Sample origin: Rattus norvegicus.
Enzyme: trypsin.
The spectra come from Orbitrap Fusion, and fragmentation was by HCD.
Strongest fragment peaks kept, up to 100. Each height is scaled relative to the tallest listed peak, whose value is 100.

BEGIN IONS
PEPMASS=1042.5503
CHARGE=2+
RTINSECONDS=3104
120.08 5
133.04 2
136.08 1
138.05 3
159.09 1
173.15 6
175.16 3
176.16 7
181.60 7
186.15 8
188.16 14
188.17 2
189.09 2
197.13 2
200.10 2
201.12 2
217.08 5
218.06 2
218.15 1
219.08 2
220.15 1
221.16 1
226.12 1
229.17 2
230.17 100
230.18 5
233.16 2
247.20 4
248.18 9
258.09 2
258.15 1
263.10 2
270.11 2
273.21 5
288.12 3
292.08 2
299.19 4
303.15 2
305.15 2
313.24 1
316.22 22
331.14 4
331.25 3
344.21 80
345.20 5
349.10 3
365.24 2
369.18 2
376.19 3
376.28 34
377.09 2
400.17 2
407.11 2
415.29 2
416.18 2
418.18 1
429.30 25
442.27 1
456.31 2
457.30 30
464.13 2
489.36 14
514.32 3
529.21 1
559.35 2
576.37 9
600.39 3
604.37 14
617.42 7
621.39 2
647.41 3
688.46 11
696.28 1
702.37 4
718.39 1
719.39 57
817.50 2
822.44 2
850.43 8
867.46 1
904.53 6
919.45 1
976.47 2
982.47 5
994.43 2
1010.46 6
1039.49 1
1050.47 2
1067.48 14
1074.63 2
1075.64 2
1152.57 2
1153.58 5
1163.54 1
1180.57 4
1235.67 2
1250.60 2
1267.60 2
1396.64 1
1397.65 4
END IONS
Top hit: (+229.16)-NLFDMC(+57.02)GISEAQLK(+229.16), near certain, 99%
Mods: a TMT 6/10/11-plex tag on the N-terminus, carbamidomethylation on C6 and a TMT 6/10/11-plex tag on K14
Calculated monoisotopic mass: 2083.0848 Da
Mass error: +0.6 ppm
Bonds covered: 13 of 13
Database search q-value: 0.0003
Order taken from the database: none
Marked peaks:
| m/z | ion |
|---|---|
| 376.28 | y1+ |
| 489.36 | y2+ |
| 617.42 | y3+ |
| 688.46 | y4+ |
| 817.50 | y5+ |
| 904.53 | y6+ |
| 1074.63 | y8+ |
| 344.21 | b1+ |
| 457.30 | b2+ |
| 604.37 | b3+ |
| 719.39 | b4+ |
| 850.43 | b5+ |
| 1010.46 | b6+ |
| 1067.48 | b7+ |
| 1180.57 | b8+ |
| 1267.60 | b9+ |
| 1396.64 | b10+ |
| 600.39 | y3-NH3+ |
| 702.37 | b4-NH3+ |
| 1050.47 | b7-NH3+ |
| 1163.54 | b8-NH3+ |
| 316.22 | a1+ |
| 429.30 | a2+ |
| 576.37 | a3+ |
| 822.44 | a5+ |
| 982.47 | a6+ |
| 1039.49 | a7+ |
| 1152.57 | a8+ |
| 189.09 | internal SE-CO |
| 200.10 | internal AQ |
| 201.12 | internal IS |
| 217.08 | internal SE |
| 218.06 | internal C(+57.02)G |
| 258.15 | internal GIS |
| 263.10 | internal FD |
| 270.11 | internal SEA-H2O |
| 288.12 | internal SEA |
| 292.08 | internal MC(+57.02) |
| 331.14 | internal C(+57.02)GI |
| 349.10 | internal MC(+57.02)G |
| 376.19 | internal LFD |
| 407.11 | internal DMC(+57.02) |
| 416.18 | internal SEAQ |
| 418.18 | internal C(+57.02)GIS |
| 464.13 | internal DMC(+57.02)G |
| 120.08 | immonium F |
| 133.04 | immonium C(cam) |
| 230.17 | intact tag |
| 1075.64 | y8+ isotope |